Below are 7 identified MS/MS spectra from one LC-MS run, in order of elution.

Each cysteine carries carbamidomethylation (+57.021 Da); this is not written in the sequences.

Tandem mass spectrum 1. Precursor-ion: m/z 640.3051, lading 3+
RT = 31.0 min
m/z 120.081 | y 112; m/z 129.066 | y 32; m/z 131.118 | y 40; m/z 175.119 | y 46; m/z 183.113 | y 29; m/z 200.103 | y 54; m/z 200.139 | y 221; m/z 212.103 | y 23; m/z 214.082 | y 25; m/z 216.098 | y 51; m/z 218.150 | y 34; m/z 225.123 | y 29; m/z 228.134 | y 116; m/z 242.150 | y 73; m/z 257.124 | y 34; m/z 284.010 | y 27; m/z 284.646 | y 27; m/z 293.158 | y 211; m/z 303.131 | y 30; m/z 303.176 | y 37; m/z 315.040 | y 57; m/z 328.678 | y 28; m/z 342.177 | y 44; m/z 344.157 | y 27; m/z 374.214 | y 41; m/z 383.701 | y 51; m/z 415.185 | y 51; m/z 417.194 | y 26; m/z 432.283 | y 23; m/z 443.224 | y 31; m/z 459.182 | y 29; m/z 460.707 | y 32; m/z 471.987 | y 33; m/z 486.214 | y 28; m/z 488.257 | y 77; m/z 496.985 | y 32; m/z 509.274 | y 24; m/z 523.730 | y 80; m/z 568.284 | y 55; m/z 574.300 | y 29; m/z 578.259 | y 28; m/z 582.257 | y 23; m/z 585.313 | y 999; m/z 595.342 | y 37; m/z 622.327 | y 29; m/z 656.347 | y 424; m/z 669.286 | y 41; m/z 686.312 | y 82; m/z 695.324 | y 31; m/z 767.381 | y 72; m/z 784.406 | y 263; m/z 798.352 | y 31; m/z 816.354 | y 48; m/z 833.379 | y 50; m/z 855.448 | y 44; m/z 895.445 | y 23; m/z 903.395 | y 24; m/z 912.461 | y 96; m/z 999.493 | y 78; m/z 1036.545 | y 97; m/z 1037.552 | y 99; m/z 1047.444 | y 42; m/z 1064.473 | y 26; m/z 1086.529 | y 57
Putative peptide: NLNTDQFSSGAQAPNAQR - almost certain
PTMs: none | Precursor error: +0.3 ppm | Intensity explained: 77% | Backbone bonds with an ion: 15 of 17 | Measured neutral mass: 1917.893 Da
Peak identities:
ion	m/z
y1	175.119
y2	303.176
y3	374.214
y4	488.257
y5	585.313
y5(2+)	293.158
y6	656.347
y6(2+)	328.678
y7	784.406
y8	855.448
y9	912.461
y10	999.493
y11	1086.529
b2	228.134
b3	342.177
b4	443.224
b6	686.312
b7	833.379
b10	1064.473
y5-NH3	568.284
y5-NH3(2+)	284.646
y7-NH3	767.381
y9-NH3	895.445
b6-NH3	669.286
b7-NH3	816.354
b10-NH3	1047.444
a2	200.139
GA internal	129.066
AQ internal	200.103
PN internal	212.103
NT internal	216.098
GAQ internal	257.124
SSGA internal	303.131
SGAQ internal	344.157
NTDQ internal	459.182
imm(F)	120.081

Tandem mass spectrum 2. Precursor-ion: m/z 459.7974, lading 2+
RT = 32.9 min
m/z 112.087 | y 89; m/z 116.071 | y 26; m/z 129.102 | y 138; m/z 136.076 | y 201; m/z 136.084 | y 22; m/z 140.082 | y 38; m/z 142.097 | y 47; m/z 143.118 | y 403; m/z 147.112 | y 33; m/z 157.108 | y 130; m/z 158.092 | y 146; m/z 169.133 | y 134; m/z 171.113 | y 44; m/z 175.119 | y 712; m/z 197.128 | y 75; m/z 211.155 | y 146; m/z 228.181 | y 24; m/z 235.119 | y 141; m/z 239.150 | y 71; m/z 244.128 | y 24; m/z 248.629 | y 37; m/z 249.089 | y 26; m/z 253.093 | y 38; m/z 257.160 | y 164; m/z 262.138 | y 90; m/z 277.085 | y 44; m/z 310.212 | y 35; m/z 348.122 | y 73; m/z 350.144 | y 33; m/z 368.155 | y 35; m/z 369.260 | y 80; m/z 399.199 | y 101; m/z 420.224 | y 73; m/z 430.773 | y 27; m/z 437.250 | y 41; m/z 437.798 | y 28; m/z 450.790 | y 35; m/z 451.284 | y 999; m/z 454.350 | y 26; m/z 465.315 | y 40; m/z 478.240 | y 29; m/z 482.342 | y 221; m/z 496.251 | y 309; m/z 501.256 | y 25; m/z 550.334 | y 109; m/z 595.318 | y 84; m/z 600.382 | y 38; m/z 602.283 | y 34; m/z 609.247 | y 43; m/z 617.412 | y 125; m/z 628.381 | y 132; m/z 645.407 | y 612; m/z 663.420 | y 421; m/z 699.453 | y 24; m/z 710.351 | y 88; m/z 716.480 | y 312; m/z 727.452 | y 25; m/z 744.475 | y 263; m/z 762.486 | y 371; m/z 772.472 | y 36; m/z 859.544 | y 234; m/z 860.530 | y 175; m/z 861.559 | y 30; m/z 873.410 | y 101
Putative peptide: RVLLYVR - almost certain
PTMs: none | Precursor error: -0.9 ppm | Intensity explained: 64% | Backbone bonds with an ion: 6 of 6 | Measured neutral mass: 917.580 Da
Peak identities:
ion	m/z
y1	175.119
y3	437.250
y4	550.334
y5	663.420
y6	762.486
b3	369.260
b4	482.342
b5	645.407
b6	744.475
y1-H2O	157.108
y1-NH3	158.092
y2-NH3	257.160
y3-NH3	420.224
b2-NH3	239.150
b4-NH3	465.315
b5-NH3	628.381
b6-NH3	727.452
a2	228.181
a4	454.350
a5	617.412
a6	716.480
p-H2O(2+)	450.790
p-NH3(2+)	451.284
imm(R-NH3)	112.087
imm(Y)	136.076
Likely co-fragmented peptide: GLM[Oxidation]EAISDKYDVPHDK, 4+, precursor 459.22. Ions: y1 147.112, b2 171.113, y2 262.138, y3 399.199, y4 496.251, y5 595.318, y6 710.351, y7 873.410

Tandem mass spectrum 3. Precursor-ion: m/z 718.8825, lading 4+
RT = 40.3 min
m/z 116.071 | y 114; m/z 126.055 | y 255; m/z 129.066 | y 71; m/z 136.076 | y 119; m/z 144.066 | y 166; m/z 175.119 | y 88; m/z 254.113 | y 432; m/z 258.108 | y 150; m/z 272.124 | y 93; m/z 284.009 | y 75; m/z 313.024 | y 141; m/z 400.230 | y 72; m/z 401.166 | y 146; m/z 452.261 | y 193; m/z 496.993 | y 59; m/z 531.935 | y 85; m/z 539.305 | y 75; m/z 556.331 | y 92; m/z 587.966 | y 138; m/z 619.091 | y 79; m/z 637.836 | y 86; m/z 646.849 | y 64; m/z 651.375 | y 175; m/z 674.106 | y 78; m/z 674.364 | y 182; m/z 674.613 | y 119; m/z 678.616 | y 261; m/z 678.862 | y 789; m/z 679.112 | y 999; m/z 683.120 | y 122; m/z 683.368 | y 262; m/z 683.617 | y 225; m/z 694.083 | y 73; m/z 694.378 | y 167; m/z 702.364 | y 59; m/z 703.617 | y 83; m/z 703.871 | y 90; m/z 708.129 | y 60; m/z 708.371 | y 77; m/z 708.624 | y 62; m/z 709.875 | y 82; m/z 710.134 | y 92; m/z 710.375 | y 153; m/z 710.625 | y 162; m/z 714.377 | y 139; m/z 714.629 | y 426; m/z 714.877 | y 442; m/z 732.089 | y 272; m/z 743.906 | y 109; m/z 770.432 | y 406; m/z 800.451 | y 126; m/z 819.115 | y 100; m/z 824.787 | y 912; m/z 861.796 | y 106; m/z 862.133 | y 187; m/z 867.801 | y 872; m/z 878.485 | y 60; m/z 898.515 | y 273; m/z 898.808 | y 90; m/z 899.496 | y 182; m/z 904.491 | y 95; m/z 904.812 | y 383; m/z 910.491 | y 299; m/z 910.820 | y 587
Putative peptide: [Acetyl]-TQEYDNKRPVLVLQNEALYPQRR - almost certain
PTMs: acetylation on the N-terminus | Precursor error: +0.6 ppm | Intensity explained: 58% | Backbone bonds with an ion: 15 of 22 | Measured neutral mass: 2871.501 Da
Peak identities:
ion	m/z
y1	175.119
y4	556.331
y7(2+)	452.261
y10(2+)	637.836
y11(2+)	694.378
y12(2+)	743.906
y13(2+)	800.451
y15(2+)	898.515
y16(3+)	651.375
y17(3+)	694.083
y18(3+)	732.089
y19(3+)	770.432
y20(3+)	824.787
y21(3+)	867.801
y22(3+)	910.491
y22(4+)	683.120
b1	144.066
b2	272.124
b3	401.166
y4-NH3	539.305
y5-NH3	702.364
b2-H2O	254.113
a1	116.071
p-H2O(4+)	714.377
p-NH3(4+)	714.629
QE internal	258.108
imm(Y)	136.076
y22(4+)+i	683.368
y22(4+)+2i	683.617
p-NH3(4+)+i	714.877
y22(3+)+i	910.820

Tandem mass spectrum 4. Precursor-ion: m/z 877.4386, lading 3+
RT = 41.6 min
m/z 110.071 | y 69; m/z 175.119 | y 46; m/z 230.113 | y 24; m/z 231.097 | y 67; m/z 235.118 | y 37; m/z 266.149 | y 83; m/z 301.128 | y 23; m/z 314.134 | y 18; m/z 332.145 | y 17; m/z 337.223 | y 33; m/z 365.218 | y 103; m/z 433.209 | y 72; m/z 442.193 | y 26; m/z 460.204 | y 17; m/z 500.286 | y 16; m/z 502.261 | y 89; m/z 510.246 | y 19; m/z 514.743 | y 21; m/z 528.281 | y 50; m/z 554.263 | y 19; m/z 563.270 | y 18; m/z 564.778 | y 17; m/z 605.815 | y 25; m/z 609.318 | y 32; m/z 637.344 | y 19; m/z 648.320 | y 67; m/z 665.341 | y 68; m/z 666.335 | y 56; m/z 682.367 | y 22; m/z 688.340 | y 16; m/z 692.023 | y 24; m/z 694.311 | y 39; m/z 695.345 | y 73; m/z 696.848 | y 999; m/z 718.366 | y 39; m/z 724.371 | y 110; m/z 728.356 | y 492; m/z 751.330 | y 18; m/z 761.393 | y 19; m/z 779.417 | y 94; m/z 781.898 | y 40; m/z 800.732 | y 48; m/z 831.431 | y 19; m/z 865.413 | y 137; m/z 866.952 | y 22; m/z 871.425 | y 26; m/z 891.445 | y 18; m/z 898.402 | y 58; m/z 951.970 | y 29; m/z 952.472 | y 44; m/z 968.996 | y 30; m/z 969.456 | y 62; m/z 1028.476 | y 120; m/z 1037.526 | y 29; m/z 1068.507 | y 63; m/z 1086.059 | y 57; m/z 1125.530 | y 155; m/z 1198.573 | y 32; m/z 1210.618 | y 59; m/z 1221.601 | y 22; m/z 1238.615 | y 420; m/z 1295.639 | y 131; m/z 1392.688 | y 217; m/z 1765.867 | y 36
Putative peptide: TETQPHGFAVGIPPAVYHPEPTER - almost certain
PTMs: none | Precursor error: +0.6 ppm | Intensity explained: 86% | Backbone bonds with an ion: 18 of 23 | Measured neutral mass: 2629.294 Da
Peak identities:
ion	m/z
y1	175.119
y4	502.261
y6	728.356
y7	865.413
y7(2+)	433.209
y8	1028.476
y8(2+)	514.743
y10	1198.573
y11	1295.639
y11(2+)	648.320
y12	1392.688
y12(2+)	696.848
y14(2+)	781.898
y15(2+)	831.431
y16(2+)	866.952
y18(2+)	968.996
y19(2+)	1037.526
y20(2+)	1086.059
b2	231.097
b3	332.145
b4	460.204
b6	694.311
b7	751.330
b8	898.402
b10	1068.507
b11	1125.530
b11(2+)	563.270
b12	1238.615
b17	1765.867
b18(2+)	951.970
y12-NH3(2+)	688.340
b3-H2O	314.134
b4-H2O	442.193
b11-H2O(2+)	554.263
b12-NH3	1221.601
a12	1210.618
p-H2O(3+)	871.425
TQ internal	230.113
PH internal	235.118
PPA internal	266.149
YH internal	301.128
GIPP internal	365.218
PHGFA internal	510.246
PPAVY internal	528.281
PPAVYH internal	665.341
imm(H)	110.071
b18(2+)+i	952.472

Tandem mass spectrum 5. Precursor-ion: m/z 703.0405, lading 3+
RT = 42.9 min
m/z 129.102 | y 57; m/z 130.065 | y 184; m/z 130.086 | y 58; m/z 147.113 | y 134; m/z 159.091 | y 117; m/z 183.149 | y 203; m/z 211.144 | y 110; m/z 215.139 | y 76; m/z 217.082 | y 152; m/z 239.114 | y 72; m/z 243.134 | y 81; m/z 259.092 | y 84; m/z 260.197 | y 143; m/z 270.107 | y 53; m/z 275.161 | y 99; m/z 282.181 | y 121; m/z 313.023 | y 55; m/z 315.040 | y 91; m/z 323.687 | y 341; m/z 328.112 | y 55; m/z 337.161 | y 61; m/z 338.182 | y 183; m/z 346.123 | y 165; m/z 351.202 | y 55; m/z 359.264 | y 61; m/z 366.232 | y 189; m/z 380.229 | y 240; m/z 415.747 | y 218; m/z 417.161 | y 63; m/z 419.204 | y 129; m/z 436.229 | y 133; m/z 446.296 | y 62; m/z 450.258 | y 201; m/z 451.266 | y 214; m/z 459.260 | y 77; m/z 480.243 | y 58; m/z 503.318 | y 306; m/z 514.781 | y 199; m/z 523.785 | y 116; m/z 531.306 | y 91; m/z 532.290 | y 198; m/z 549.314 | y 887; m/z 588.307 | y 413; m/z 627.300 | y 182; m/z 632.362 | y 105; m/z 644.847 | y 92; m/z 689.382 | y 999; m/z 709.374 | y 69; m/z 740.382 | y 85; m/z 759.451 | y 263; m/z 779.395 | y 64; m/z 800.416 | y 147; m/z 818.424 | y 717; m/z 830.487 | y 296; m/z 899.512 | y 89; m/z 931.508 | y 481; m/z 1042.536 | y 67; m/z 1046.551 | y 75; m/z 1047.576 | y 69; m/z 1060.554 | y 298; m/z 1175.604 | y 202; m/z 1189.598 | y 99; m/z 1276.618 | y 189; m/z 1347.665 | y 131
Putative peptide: [Acetyl]-GTHVLPIASEELEGEGSVLK - highly likely
PTMs: acetylation on the N-terminus | Precursor error: +7.2 ppm | Intensity explained: 49% | Backbone bonds with an ion: 14 of 19 | Measured neutral mass: 2106.100 Da
Peak identities:
ion	m/z
y1	147.113
y2	260.197
y3	359.264
y4	446.296
y5	503.318
y6	632.362
y7	689.382
y8	818.424
y9	931.508
y10	1060.554
y11	1189.598
y12	1276.618
y13	1347.665
y15(2+)	779.395
y1-H2O	129.102
y1-NH3	130.086
y4-NH3(2+)	215.139
y8-H2O	800.416
y10-H2O	1042.536
b4-H2O	419.204
b5-H2O	532.290
PIA internal	282.181
SEE-H2O internal	328.112
THV internal	338.182
SEE internal	346.123
ASEE internal	417.161
THVL internal	451.266
PIASEE internal	627.300

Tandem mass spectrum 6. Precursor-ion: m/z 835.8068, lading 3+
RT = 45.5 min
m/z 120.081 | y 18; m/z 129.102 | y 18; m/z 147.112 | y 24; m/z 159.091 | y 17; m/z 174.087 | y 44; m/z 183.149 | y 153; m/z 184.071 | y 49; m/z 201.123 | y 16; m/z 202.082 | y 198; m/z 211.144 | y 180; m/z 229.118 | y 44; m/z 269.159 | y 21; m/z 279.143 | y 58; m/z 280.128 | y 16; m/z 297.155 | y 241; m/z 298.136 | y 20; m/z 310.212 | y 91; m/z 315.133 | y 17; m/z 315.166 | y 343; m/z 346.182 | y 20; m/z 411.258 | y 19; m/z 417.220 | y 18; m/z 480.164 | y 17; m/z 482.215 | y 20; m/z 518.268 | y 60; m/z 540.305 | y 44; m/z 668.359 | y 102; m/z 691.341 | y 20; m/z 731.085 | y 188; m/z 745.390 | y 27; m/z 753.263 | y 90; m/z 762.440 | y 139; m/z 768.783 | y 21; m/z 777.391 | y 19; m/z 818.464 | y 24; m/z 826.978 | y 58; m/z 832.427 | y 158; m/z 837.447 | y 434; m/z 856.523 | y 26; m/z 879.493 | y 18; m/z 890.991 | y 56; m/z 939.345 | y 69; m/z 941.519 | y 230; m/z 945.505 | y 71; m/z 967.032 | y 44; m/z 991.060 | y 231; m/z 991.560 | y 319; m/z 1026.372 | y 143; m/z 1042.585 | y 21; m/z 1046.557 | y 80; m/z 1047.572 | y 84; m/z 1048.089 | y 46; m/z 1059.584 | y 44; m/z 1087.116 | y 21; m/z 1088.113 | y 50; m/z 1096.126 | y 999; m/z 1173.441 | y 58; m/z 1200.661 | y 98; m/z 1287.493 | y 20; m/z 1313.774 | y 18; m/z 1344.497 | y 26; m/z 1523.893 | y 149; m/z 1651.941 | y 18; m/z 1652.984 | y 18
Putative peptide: NSIPIVTEQPLISAGENRVQVLK - almost certain
PTMs: none | Precursor error: +0.9 ppm | Intensity explained: 75% | Backbone bonds with an ion: 12 of 22 | Measured neutral mass: 2504.399 Da
Peak identities:
ion	m/z
y1	147.112
y7	856.523
y9	1042.585
y11	1200.661
y12	1313.774
y14	1523.893
y14(2+)	762.440
y15	1651.941
y16(2+)	890.991
y17(2+)	941.519
y18(2+)	991.060
y20(2+)	1096.126
y20(3+)	731.085
y21(3+)	768.783
b2	202.082
b3	315.166
y1-H2O	129.102
y20-H2O(2+)	1087.116
b2-H2O	184.071
b3-H2O	297.155
b3-NH3	298.136
b8-NH3	837.447
a2	174.087
IP-CO internal	183.149
SI internal	201.123
IP internal	211.144
PIV internal	310.212
SIPI internal	411.258
PIVTE internal	540.305
PIVTEQ internal	668.359
y18(2+)+i	991.560

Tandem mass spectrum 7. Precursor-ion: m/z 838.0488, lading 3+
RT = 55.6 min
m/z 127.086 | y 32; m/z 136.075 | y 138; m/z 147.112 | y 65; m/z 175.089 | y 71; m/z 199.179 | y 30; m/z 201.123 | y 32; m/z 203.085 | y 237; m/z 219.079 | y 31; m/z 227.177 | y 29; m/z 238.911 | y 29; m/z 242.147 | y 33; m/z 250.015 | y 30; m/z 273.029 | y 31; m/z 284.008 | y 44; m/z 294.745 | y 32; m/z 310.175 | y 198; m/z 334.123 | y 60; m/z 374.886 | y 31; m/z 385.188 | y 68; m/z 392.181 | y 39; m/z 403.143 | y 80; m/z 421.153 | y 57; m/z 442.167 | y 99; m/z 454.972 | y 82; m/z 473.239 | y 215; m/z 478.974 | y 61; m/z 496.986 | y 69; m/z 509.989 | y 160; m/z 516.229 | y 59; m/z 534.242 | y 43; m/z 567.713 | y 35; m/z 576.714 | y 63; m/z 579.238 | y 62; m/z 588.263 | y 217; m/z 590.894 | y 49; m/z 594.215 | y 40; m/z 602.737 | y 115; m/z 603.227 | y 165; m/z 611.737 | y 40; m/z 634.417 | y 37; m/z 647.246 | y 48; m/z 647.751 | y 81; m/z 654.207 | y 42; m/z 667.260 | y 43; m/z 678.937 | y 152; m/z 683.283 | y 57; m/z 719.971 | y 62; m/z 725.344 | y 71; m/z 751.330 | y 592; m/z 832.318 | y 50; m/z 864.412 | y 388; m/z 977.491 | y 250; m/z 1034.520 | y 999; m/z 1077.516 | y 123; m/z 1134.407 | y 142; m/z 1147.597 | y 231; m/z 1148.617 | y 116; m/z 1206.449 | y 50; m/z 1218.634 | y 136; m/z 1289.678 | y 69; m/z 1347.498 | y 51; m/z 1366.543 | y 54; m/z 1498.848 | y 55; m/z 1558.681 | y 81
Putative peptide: AMMSIN[Deamidated]GDEDSAAALGLLYDYYK - almost certain
PTMs: deamidation on N6 | Precursor error: +2.4 ppm | Intensity explained: 65% | Backbone bonds with an ion: 15 of 22 | Measured neutral mass: 2511.125 Da
Peak identities:
ion	m/z
y1	147.112
y2	310.175
y3	473.239
y4	588.263
y5	751.330
y6	864.412
y7	977.491
y8	1034.520
y9	1147.597
y10	1218.634
y11	1289.678
b2	203.085
b3	334.123
b4	421.153
b5	534.242
b4-H2O	403.143
b5-H2O	516.229
b11-H2O	1134.407
b14-H2O	1347.498
a2	175.089
LL-CO internal	199.179
SI internal	201.123
MS internal	219.079
LL internal	227.177
ALG internal	242.147
LYD internal	392.181
imm(Y)	136.075

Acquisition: Sample from Homo sapiens. Digested with trypsin. Peptides were fragmented with HCD.